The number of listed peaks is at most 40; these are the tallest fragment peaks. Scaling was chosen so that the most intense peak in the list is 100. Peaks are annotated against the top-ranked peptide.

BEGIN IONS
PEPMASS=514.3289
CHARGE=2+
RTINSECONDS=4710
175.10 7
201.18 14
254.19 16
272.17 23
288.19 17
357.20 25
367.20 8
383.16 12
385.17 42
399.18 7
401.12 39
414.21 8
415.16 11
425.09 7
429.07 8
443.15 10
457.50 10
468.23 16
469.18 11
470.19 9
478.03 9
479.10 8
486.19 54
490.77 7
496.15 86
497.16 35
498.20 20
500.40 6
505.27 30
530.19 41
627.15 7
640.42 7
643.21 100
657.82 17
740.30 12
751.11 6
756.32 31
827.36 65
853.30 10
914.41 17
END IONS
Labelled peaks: y1 (175.10); y2 (288.19); y3 (401.12); y4 (530.19); y5 (643.21); y6 (756.32); y7 (827.36); y7²⁺ (414.21); y8 (914.41); b3 (272.17); b4 (385.17); b5 (498.20); b6 (627.15); b7 (740.30); b8 (853.30); y3-H2O (383.16); prec-H2O²⁺ (505.27)
Candidates: {"ISAIIEIIR": 0.99}
Modified residues: none
Molecular formula: C47H86N12O13
Backbone bonds with an ion: 8 of 8
Measured neutral mass: 1026.643 Da
Residues the ladder does not order: none

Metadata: The sample was digested using trypsin. Instrument used: Orbitrap Fusion Lumos. Fragmentation used: CID. Fragment masses are of low resolution, good to about 0.5 m/z.